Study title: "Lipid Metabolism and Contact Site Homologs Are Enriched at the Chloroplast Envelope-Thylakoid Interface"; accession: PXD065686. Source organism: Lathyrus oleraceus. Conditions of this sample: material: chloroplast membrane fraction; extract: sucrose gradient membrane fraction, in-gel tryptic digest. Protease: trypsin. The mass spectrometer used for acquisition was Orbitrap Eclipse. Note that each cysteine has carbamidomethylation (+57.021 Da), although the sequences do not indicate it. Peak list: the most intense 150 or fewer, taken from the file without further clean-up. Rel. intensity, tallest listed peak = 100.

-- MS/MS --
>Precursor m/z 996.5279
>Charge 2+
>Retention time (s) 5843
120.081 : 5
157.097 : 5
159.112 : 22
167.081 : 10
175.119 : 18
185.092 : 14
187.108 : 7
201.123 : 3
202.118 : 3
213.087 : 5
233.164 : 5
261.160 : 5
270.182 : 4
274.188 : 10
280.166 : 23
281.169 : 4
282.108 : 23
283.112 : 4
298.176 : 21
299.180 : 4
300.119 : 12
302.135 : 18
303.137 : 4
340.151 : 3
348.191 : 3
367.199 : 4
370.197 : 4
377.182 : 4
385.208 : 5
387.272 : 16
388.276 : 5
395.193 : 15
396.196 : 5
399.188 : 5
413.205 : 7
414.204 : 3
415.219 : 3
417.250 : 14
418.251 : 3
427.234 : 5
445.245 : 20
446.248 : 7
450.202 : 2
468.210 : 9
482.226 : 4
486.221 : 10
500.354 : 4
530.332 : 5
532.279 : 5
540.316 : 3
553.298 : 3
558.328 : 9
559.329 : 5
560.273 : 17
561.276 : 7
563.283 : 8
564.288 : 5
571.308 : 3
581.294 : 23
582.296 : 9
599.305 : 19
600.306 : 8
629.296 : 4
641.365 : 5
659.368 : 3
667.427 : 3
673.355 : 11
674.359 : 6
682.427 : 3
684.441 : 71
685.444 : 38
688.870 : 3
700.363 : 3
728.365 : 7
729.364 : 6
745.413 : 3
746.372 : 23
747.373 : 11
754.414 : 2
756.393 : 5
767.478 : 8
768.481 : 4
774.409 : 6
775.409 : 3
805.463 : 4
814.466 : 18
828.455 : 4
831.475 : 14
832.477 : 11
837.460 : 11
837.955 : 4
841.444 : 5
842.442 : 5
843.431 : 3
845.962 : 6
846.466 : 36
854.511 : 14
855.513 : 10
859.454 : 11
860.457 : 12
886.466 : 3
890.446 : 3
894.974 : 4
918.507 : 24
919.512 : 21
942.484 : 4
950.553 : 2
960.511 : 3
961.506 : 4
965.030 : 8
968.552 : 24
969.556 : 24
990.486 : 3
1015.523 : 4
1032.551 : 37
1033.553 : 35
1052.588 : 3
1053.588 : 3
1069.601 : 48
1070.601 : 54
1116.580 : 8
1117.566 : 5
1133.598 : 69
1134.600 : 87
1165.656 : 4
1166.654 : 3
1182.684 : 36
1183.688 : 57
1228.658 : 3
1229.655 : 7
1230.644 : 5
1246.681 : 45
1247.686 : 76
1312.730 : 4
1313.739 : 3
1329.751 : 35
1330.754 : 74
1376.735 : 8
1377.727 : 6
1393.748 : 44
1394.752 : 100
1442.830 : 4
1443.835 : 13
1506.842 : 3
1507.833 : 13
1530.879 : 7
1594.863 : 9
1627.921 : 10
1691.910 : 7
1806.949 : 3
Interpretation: SVDPSLFLTNSM[+15.9949]PSLLVR (confidence 99%)
Mods: oxidation on M12; Calculated mass: 1991.0398 Da; Bond coverage: 15 of 17; Taxon: Pisum sativum; Observed mass: 1991.041 Da; Residues the ladder does not order: S1-V2, P13-S14
Peaks accounted for:
120.081 → immonium F
159.112 → a2
175.119 → y1
187.108 → b2
274.188 → y2
280.166 → PSL-H2O internal
281.169 → PSL-H2O internal iso1
282.108 → DPS-H2O internal
283.112 → DPS-H2O internal iso1
298.176 → PSL internal
299.180 → PSL internal iso1
300.119 → DPS internal
302.135 → b3
303.137 → b3 iso1
348.191 → SLF internal
387.272 → y3
388.276 → y3 iso1
399.188 → b4
413.205 → DPSL internal
414.204 → DPSL internal iso1
445.245 → PSLF internal
446.248 → PSLF internal iso1
468.210 → b5-H2O
486.221 → b5
500.354 → y4
558.328 → PSLFL internal
559.329 → PSLFL internal iso1
571.308 → a6
581.294 → b6-H2O
582.296 → b6-H2O iso1
599.305 → b6
600.306 → b6 iso1
684.441 → y6
685.444 → y6 iso1
688.870 → y12-NH3 2+
728.365 → b7-H2O
729.364 → b7-H2O iso1
745.413 → y13-NH3 2+
746.372 → b7
747.373 → b7 iso1
767.478 → y7-CH4SO
768.481 → y7-CH4SO iso1
831.475 → y7
832.477 → y7 iso1
841.444 → b8-H2O
842.442 → b8-H2O iso1
845.962 → y15 2+
854.511 → y8-CH4SO
855.513 → y8-CH4SO iso1
859.454 → b8
860.457 → b8 iso1
918.507 → y8
919.512 → y8 iso1
942.484 → b9-H2O
960.511 → b9
968.552 → y9-CH4SO
969.556 → y9-CH4SO iso1
1015.523 → y9-NH3
1032.551 → y9
1033.553 → y9 iso1
1069.601 → y10-CH4SO
1070.601 → y10-CH4SO iso1
1116.580 → y10-NH3
1133.598 → y10
1134.600 → y10 iso1
1182.684 → y11-CH4SO
1229.655 → y11-NH3
1246.681 → y11
1329.751 → y12-CH4SO
1376.735 → y12-NH3
1377.727 → y12-NH3 iso1
1393.748 → y12
1442.830 → y13-CH4SO
1506.842 → y13